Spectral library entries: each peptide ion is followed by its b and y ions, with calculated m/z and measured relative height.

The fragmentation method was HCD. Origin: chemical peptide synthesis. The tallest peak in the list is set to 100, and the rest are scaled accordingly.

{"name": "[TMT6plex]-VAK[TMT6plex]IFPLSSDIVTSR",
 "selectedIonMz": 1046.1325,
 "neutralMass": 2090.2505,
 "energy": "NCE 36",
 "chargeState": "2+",
 "msms": [[175.119,25,"y1"],[262.151,7,"y2"],[329.239,37,"b1"],[363.199,9,"y3"],[400.276,18,"b2"],[462.267,9,"y4"],[575.351,100,"y5"],[614.415,6,"b7²⁺"],[657.931,4,"b8²⁺"],[690.378,4,"y6"],[701.447,3,"b9²⁺"],[757.534,69,"b3"],[758.961,83,"b10²⁺"],[777.410,5,"y7"],[815.503,28,"b11²⁺"],[846.498,10,"y13²⁺"],[864.442,7,"y8"],[865.037,15,"b12²⁺"],[870.618,44,"b4"],[882.017,31,"y14²⁺"],[915.561,6,"b13²⁺"],[959.077,3,"b14²⁺"],[977.526,4,"y9"],[1017.686,48,"b5"],[1074.579,65,"y10"],[1221.647,52,"y11"],[1227.823,7,"b7"],[1314.855,3,"b8"],[1334.731,32,"y12"],[1401.887,2,"b9"],[1516.914,30,"b10"],[1629.998,4,"b11"],[1691.989,7,"y13"],[1729.066,2,"b12"],[1763.026,14,"y14"],[1917.146,5,"b14"]]}

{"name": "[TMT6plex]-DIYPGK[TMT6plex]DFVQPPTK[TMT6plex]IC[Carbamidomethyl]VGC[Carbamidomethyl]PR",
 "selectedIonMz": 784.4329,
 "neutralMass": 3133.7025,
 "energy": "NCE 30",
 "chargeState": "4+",
 "msms": [[175.119,9,"y1"],[272.172,5,"y2"],[345.197,23,"b1"],[458.281,14,"b2"],[489.224,6,"y4"],[505.278,2,"y11³⁺"],[566.842,12,"b6²⁺"],[588.292,4,"y5"],[609.836,3,"y8²⁺"],[621.345,25,"b3"],[624.355,68,"b7²⁺"],[660.360,2,"y9²⁺"],[697.890,24,"b8²⁺"],[708.886,10,"y10²⁺"],[747.424,38,"b9²⁺"],[757.413,100,"y11²⁺"],[758.775,13,"b14³⁺"],[775.419,7,"b5"],[796.470,11,"b15³⁺"],[811.453,70,"b10²⁺"],[821.442,16,"y12²⁺"],[838.796,24,"y18³⁺"],[849.813,3,"b16³⁺"],[861.407,7,"y7"],[870.976,5,"y13²⁺"],[882.836,5,"b17³⁺"],[893.150,8,"y19³⁺"],[930.845,12,"y20³⁺"],[944.510,17,"y14²⁺"],[955.187,9,"b19³⁺"],[987.538,8,"b20³⁺"],[1002.024,4,"y15²⁺"],[1180.653,4,"y16²⁺"],[1416.765,4,"y10"],[1513.818,9,"y11"]]}

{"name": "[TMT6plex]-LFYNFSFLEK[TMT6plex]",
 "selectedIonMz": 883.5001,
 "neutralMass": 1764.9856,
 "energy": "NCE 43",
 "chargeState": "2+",
 "msms": [[343.254,100,"b1"],[376.276,53,"y1"],[490.323,62,"b2"],[505.318,26,"y2"],[618.402,20,"y3"],[653.386,25,"b3"],[765.471,11,"y4"],[767.429,36,"b4"],[852.503,14,"y5"],[914.497,11,"b5"],[999.571,6,"y6"],[1001.529,12,"b6"],[1113.614,3,"y7"],[1148.598,3,"b7"],[1261.682,2,"b8"],[1276.677,2,"y8"],[1423.746,1,"y9"]]}

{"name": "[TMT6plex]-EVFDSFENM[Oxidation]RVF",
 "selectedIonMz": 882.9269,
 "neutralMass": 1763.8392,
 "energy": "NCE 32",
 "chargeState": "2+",
 "msms": [[265.155,3,"y2"],[359.213,44,"b1"],[421.256,7,"y3"],[458.281,30,"b2"],[568.291,2,"y4"],[605.350,17,"b3"],[682.334,9,"y5"],[720.377,100,"b4"],[750.853,23,"b10²⁺"],[800.387,12,"b11²⁺"],[807.409,21,"b5"],[811.377,2,"y6"],[954.477,20,"b6"],[958.445,2,"y7"],[1045.477,23,"y8"],[1083.520,34,"b7"],[1160.504,4,"y9"],[1197.562,12,"b8"],[1307.573,7,"y10"],[1406.641,7,"y11"]]}

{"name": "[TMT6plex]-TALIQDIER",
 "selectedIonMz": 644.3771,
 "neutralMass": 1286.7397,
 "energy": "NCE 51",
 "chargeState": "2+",
 "msms": [[175.119,98,"y1"],[304.162,11,"y2"],[331.218,50,"b1"],[402.255,100,"b2"],[417.246,36,"y3"],[515.339,89,"b3"],[532.273,4,"y4"],[628.423,16,"b4"],[660.331,2,"y5"],[756.482,2,"b5"],[773.415,2,"y6"],[871.509,6,"b6"],[957.536,1,"y8"]]}

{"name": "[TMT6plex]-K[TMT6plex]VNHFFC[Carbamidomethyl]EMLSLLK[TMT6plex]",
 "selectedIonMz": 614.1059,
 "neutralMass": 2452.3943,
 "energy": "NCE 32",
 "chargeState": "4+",
 "msms": [[245.184,3,"y2²⁺"],[301.726,2,"y3²⁺"],[362.227,5,"b5³⁺"],[376.276,68,"y1"],[411.250,6,"b6³⁺"],[464.593,11,"b7³⁺"],[469.303,13,"b4²⁺"],[489.360,100,"y2"],[507.608,100,"b8³⁺"],[542.837,16,"b5²⁺"],[551.288,38,"b9³⁺"],[551.961,11,"y11³⁺"],[588.982,6,"b10³⁺"],[602.444,28,"y3"],[616.371,20,"b6²⁺"],[617.993,10,"b11³⁺"],[689.476,63,"y4"],[696.387,13,"b7²⁺"],[760.908,99,"b8²⁺"],[802.560,14,"y5"],[826.428,61,"b9²⁺"],[827.438,22,"y11²⁺"],[882.970,12,"b10²⁺"],[926.486,13,"b11²⁺"],[933.600,2,"y6"]]}